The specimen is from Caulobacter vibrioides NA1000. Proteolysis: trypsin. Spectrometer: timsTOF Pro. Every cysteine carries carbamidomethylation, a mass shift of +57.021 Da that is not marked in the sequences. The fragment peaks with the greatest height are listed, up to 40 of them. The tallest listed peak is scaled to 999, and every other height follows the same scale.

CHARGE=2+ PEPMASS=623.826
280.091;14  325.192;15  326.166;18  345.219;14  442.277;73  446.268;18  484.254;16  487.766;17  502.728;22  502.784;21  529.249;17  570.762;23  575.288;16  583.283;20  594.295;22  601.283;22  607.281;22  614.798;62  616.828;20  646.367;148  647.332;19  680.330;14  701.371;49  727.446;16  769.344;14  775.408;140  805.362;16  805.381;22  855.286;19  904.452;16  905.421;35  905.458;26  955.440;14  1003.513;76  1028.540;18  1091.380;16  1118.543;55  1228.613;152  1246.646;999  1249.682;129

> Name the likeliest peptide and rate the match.
KDVEEGFPAVR
Probability correct: 0.99
Other contenders: none in contention

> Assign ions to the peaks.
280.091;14 [?]  325.192;15 [b3-H2O]  326.166;18 [b3-NH3]  345.219;14 [y3]  442.277;73 [y4]  446.268;18 [?]  484.254;16 [?]  487.766;17 [?]  502.728;22 [?]  502.784;21 [?]  529.249;17 [?]  570.762;23 [?]  575.288;16 [?]  583.283;20 [?]  594.295;22 [?]  601.283;22 [b5]  607.281;22 [?]  614.798;62 [?]  616.828;20 [?]  646.367;148 [y6]  647.332;19 [?]  680.330;14 [?]  701.371;49 [?]  727.446;16 [?]  769.344;14 [?]  775.408;140 [y7]  805.362;16 [?]  805.381;22 [b7]  855.286;19 [?]  904.452;16 [y8]  905.421;35 [?]  905.458;26 [?]  955.440;14 [b9-H2O]  1003.513;76 [y9]  1028.540;18 [?]  1091.380;16 [?]  1118.543;55 [y10]  1228.613;152 [?]  1246.646;999 [parent]  1249.682;129 [?]